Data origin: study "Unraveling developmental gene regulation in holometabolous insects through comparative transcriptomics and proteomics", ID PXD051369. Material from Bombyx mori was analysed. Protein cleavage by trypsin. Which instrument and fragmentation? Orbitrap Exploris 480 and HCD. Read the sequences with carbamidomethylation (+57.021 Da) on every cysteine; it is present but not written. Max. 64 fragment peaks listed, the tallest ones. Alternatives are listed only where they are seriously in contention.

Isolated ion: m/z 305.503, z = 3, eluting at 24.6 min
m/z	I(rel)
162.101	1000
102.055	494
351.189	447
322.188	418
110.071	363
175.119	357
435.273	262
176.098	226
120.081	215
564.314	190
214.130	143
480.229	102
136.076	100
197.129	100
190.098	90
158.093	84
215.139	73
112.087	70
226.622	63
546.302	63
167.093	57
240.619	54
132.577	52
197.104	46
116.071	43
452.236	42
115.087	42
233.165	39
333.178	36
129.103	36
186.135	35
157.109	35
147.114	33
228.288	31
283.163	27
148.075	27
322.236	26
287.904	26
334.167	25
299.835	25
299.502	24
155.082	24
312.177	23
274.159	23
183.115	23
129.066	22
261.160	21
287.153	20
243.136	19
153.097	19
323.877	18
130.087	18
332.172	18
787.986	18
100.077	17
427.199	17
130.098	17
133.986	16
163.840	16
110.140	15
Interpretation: RGHEIFR
Confidence: very strong, 99%
Modifications: none; Formula: C40H63N15O10; Theoretical neutral mass: 913.4882 Da; Explained intensity: 66%; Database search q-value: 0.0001; From protein: Trifunctional enzyme subunit alpha, mitochondrial (692820, Q2F686); Precursor neutral mass: 913.487 Da; Residues whose order the peaks leave open: R1-G2
Explained peaks:
102.055: imm E
110.071: imm H
112.087: imm R-NH3
120.081: imm F
157.109: y1-H2O
158.093: y1-NH3
167.093: b3-H2O(2+)
175.119: y1
176.098: b3(2+)
186.135: a2
197.104: b2-NH3
214.130: b2
215.139: int(EI-CO)
233.165: int(IF-CO)
240.619: b4(2+)
243.136: int(EI)
261.160: int(IF)
299.502: parent-H2O(3+)
299.835: parent-H2O(3+) 13C
322.188: y2
333.178: b3-H2O
351.189: b3
435.273: y3
452.236: a4
480.229: b4
546.302: y4-H2O
564.314: y4